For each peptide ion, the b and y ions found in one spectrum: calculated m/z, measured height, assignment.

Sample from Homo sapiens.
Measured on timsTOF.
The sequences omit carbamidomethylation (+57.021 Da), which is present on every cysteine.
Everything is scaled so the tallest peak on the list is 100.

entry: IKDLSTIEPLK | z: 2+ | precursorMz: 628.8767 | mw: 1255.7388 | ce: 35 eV
# mass/charge,Height (%),Annotation
242.1863,5,b2
260.1969,7,y2
357.2133,33,b3
357.2496,78,y3
470.2973,12,b4
486.2922,18,y4
557.3293,4,b5
599.3763,14,y5
658.3770,8,b6
700.4240,24,y6
771.4611,11,b7
787.4560,76,y7
900.5037,15,b8
900.5400,29,y8
997.5565,10,b9
1015.5670,100,y9
1110.6405,6,b10
1143.6620,4,y10
END

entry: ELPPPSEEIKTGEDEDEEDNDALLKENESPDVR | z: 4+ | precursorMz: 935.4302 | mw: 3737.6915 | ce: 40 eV
# mass/charge,Height (%),Annotation
486.2671,36,y4
685.8674,100,y12^2
702.3417,43,y6
879.4094,39,b8
922.4371,29,y16^2
1044.4718,37,y18^2
1166.5066,38,y20^2
1231.0278,42,y21^2
END

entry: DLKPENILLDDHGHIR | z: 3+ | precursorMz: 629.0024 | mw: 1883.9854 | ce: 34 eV
# mass/charge,Height (%),Annotation
288.2030,32,y2
310.1748,36,y5^2
367.6883,25,y6^2
425.2619,39,y3
481.7438,24,y8^2
482.2834,18,y4
538.2858,30,y9^2
583.3086,66,b5
619.3423,51,y5
651.8493,22,y11^2
697.3515,32,b6
702.3619,49,b12^2
716.3706,43,y12^2
734.3693,30,y6
764.8970,5,y13^2
810.4356,29,b7
828.9445,33,y14^2
849.3962,100,y7
962.4802,44,y8
1075.5643,26,y9
1151.6306,5,b10
1302.6913,19,y11
END

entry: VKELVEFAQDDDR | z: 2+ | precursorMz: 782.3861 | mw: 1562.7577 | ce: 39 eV
# mass/charge,Height (%),Annotation
357.2133,100,b3
405.1729,53,y3
470.2973,17,b4
520.1998,27,y4
569.3657,31,b5
648.2584,32,y5
698.4083,29,b6
719.2955,27,y6
845.4767,23,b7
866.3639,18,y7
916.5139,5,b8
995.4065,38,y8
1094.4749,28,y9
1207.5590,36,y10
1336.6016,19,y11
END

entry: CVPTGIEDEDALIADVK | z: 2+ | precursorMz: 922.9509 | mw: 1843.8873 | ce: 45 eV
# mass/charge,Height (%),Annotation
260.1064,42,b2
361.2082,59,y3
432.2453,50,y4
628.3123,36,b6
658.4134,29,y6
757.3549,100,b7
973.5201,16,y9
1088.5470,13,y10
1387.6951,37,y13
1488.7428,14,y14
END